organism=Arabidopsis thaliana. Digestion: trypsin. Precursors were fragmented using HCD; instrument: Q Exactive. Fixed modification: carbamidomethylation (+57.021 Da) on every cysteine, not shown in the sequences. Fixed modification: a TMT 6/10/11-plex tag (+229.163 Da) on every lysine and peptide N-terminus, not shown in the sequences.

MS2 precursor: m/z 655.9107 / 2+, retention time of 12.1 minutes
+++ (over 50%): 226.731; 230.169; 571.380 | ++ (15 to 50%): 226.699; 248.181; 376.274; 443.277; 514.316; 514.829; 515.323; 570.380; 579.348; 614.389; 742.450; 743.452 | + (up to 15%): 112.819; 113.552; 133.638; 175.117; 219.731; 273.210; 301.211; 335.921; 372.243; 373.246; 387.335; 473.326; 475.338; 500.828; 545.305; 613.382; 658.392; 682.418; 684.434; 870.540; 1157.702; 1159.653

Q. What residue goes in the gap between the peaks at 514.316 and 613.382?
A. A residue mass of 99.068, that of valine (V), matches the observed gap of 99.066.

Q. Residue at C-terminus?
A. K (lysine).

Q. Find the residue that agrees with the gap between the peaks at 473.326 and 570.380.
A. They sit 97.054 apart, and that matches proline (P) (residue mass 97.053).

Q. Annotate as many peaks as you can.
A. 230.169: whole tag; 376.274: y1; 570.380: y3; 514.316: b4; 443.277: b3; 301.211: b1; 613.382: b5; 273.210: a1; 473.326: y2; 372.243: b2

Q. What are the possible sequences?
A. AAAAVQPPK
ID confidence: confident, 99%

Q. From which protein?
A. RGG repeats nuclear RNA binding protein C (RGGC, Q9LVT8), residues 31 to 39.

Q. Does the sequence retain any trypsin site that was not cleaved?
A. Zero.